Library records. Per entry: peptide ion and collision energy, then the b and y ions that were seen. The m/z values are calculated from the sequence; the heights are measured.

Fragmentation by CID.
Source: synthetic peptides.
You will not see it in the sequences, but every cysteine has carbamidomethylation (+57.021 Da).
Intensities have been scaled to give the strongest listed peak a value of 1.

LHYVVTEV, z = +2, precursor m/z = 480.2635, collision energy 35
(247.129, 0.11) [y2] (251.150, 0.03) [b2]
(348.177, 0.38) [y3] (357.203, 0.02) [b6²⁺]
(414.214, 0.03) [b3] (421.724, 0.68) [b7²⁺]
(423.721, 0.02) [y7²⁺] (447.245, 0.09) [y4]
(513.282, 0.12) [b4] (546.313, 0.02) [y5]
(612.350, 0.58) [b5] (709.377, 0.02) [y6]
(713.398, 0.39) [b6] (842.441, 1.00) [b7]

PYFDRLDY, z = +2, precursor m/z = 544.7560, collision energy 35
(182.081, 0.06) [y1] (261.123, 0.26) [b2]
(297.108, 0.03) [y2] (340.164, 0.02) [b5²⁺]
(396.706, 0.03) [b6²⁺] (408.192, 0.05) [b3]
(454.219, 0.68) [b7²⁺] (496.230, 0.02) [y7²⁺]
(523.219, 0.09) [b4] (566.293, 0.08) [y4]
(679.320, 0.04) [b5] (681.320, 0.17) [y5]
(792.404, 0.06) [b6] (828.389, 1.00) [y6]
(907.431, 0.13) [b7] (991.452, 0.19) [y7]

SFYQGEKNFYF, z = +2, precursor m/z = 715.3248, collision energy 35
(235.108, 0.02) [b2] (329.150, 0.28) [y2]
(398.171, 0.06) [b3] (476.218, 0.02) [y3]
(477.719, 0.01) [b8²⁺] (526.230, 0.05) [b4]
(551.254, 0.37) [b9²⁺] (583.251, 0.02) [b5]
(590.261, 0.02) [y4] (598.275, 0.19) [y9²⁺]
(632.785, 1.00) [b10²⁺] (718.356, 0.03) [y5]
(840.389, 0.06) [b7] (847.398, 0.04) [y6]
(904.420, 0.19) [y7] (954.432, 0.08) [b8]
(1032.479, 0.07) [y8] (1101.500, 0.73) [b9]
(1195.542, 0.04) [y9] (1264.563, 0.17) [b10]

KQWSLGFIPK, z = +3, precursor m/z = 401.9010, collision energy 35
(147.113, 0.04) [y1] (244.166, 0.16) [y2]
(252.663, 0.10) [y4²⁺] (265.640, 0.07) [b4²⁺]
(281.173, 0.53) [y5²⁺] (322.182, 0.21) [b5²⁺]
(337.715, 0.16) [y6²⁺] (350.692, 0.26) [b6²⁺]
(357.250, 0.28) [y3] (381.231, 0.07) [y7²⁺]
(424.227, 0.18) [b7²⁺] (443.240, 0.03) [b3]
(474.271, 0.06) [y8²⁺] (480.769, 0.13) [b8²⁺]
(504.318, 0.21) [y4] (529.295, 0.12) [b9²⁺]
(530.272, 0.32) [b4] (538.300, 0.04) [y9²⁺]
(561.340, 1.00) [y5] (643.356, 0.31) [b5]
(674.424, 0.12) [y6] (700.378, 0.06) [b6]

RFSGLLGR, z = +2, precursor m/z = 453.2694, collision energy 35
(175.119, 0.55) [y1] (224.619, 0.03) [b4²⁺]
(232.140, 0.11) [y2] (258.169, 0.03) [y5²⁺]
(281.161, 0.02) [b5²⁺] (301.685, 0.02) [y6²⁺]
(304.177, 0.10) [b2] (345.224, 0.18) [y3]
(366.214, 0.06) [b7²⁺] (375.219, 0.14) [y7²⁺]
(391.209, 0.11) [b3] (448.230, 0.16) [b4]
(458.309, 0.03) [y4] (515.330, 0.17) [y5]
(561.314, 0.59) [b5] (602.362, 0.62) [y6]
(674.398, 0.74) [b6] (731.420, 0.78) [b7]
(749.430, 1.00) [y7]